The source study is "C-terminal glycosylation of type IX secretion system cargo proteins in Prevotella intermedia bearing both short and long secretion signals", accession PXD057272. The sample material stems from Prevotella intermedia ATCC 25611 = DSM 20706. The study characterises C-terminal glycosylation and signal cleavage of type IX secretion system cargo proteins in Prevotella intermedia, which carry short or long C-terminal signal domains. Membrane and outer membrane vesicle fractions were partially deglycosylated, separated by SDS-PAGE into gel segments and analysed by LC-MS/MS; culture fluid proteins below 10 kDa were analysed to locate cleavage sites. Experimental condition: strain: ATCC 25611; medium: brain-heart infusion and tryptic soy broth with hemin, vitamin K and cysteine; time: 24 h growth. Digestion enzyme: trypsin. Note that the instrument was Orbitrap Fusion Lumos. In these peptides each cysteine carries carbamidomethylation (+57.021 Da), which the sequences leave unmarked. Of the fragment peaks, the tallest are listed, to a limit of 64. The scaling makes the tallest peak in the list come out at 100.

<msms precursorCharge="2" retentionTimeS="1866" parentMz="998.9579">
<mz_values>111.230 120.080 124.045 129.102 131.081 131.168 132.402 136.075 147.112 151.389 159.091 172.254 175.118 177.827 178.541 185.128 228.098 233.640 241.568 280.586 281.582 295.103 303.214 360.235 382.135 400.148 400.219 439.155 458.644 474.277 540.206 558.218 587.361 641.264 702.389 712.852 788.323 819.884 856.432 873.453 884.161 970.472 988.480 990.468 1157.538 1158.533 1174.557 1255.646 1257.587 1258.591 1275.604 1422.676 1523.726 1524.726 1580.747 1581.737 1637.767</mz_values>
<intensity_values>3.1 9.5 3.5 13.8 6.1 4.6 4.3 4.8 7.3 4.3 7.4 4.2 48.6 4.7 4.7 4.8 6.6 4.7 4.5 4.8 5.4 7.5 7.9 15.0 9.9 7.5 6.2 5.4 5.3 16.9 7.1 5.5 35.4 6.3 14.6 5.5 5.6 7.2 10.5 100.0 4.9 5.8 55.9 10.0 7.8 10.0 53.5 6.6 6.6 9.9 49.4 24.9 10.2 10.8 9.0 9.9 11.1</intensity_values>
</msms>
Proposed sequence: GTSNGGTFTWDGNDLNGKR - 0.99
Mods: none; Formula: C83H125N27O31; Calculated monoisotopic mass: 1995.9035 Da; Mass error: -1.1 ppm; Share of listed intensity explained: 77%; Backbone bonds with an ion: 14 of 18; Stretches of unproven order: G1-N4, G12-N13
Peak labels:
imm(F) 120.080
a2 131.081
imm(W) 159.091
y1 175.118
b3-H2O 228.098
y2 303.214
y3 360.235
b5-NH3 400.148
y4 474.277
b7-NH3 558.218
y5 587.361
y6 702.389
y8-NH3 856.432
y8 873.453
y9-H2O 970.472
y9 988.480
y10-NH3 1157.538
y10-NH3 M+1 1158.533
y10 1174.557
y11-H2O 1257.587
y11-NH3 1258.591
y11 1275.604
y12 1422.676
y13 1523.726
y13 M+1 1524.726
y14 1580.747
y14 M+1 1581.737
y15 1637.767